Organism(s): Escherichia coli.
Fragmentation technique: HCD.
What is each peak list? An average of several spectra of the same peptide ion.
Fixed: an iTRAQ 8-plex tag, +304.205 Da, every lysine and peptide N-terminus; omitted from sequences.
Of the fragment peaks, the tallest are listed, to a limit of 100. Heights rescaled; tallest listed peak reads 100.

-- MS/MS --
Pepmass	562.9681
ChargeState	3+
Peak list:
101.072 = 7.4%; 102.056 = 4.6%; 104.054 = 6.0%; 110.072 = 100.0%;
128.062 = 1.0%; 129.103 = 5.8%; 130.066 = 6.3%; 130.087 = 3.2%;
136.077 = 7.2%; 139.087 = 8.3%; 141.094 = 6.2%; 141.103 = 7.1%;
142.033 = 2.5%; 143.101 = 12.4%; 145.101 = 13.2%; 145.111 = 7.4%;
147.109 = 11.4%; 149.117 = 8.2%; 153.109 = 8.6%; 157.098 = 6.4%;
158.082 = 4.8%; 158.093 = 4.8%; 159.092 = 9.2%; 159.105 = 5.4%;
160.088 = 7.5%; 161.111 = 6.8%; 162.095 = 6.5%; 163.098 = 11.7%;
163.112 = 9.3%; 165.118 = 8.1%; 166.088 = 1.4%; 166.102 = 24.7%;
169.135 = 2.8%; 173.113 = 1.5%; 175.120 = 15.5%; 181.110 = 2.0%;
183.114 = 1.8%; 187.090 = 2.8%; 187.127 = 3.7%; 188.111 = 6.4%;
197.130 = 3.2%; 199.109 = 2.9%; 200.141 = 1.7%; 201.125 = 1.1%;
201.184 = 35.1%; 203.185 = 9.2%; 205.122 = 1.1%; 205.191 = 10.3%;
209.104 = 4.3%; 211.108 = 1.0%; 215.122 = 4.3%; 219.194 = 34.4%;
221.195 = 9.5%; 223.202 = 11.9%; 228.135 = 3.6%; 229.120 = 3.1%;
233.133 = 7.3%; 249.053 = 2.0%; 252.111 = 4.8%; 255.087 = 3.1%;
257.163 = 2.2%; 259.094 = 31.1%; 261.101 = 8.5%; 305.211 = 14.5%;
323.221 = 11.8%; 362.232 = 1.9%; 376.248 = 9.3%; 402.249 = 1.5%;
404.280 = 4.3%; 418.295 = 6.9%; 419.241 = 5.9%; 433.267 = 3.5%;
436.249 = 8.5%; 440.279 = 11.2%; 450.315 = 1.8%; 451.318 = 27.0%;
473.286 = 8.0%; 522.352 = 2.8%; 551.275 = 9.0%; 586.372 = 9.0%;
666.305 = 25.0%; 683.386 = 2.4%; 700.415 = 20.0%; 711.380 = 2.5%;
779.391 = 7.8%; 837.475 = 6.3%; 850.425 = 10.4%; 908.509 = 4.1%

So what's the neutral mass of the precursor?
1685.882 Da, the result of (m/z minus 1.00728) times 3.

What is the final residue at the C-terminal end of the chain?
Arginine [R].

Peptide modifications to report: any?
Yes. Modification(s): deamidation on N2.

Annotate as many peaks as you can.
  175.12 y(1)
  402.25 y(3)
  473.29 y(4)
  586.37 y(5)
  700.42 y(6)
  837.48 y(7)
  419.24 y(7) 2+
  908.51 y(8)
  666.31 b(3)
  779.39 b(4)
  850.43 b(5)
  158.09 y(1)-NH3
  257.16 y(2)-NH3
  683.39 y(6)-NH3
  101.07 immonium Q
  104.05 immonium M
  110.07 immonium H
  305.21 whole tag

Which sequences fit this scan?
MN[Deamidated]DIAHNLAQVR
Assignment confidence: secure, 99%

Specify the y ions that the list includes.
y1, y3, y4, y5, y6, y7 and y8.